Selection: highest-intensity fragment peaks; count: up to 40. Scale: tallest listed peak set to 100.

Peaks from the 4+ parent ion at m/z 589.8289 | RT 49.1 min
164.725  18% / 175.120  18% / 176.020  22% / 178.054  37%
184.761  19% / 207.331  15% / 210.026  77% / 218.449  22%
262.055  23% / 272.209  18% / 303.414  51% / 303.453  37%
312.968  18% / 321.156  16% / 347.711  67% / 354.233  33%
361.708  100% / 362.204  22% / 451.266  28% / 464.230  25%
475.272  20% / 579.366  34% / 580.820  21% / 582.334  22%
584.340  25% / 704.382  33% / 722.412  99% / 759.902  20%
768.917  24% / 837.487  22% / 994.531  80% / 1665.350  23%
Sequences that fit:
#1 IFRPAHVQGATAIGDDKKLYR, 90%
Modifications: none
Theoretical neutral mass: 2355.2811 Da
Precursor mass error: +2.3 ppm
Bonds covered: 7 of 20
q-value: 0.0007
Annotation: b6²⁺ 361.708, b6 722.412, y8 994.531, y4 579.366, y5²⁺ 354.233, y13²⁺ 704.382, y3 451.266, b11-H2O²⁺ 580.820, b8²⁺ 475.272, y14-NH3²⁺ 759.902, y1 175.120, y2-NH3 321.156

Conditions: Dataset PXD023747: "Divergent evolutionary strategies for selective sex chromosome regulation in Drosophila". organism=Drosophila virilis. Experimental condition: treatment: FLAG pull-down of MSL2vir-FLAG; extract: anti-FLAG affinity purification, on-bead tryptic digest. Proteins were subjected to digestion with trypsin. Instrument and fragmentation method: Q Exactive HF, HCD.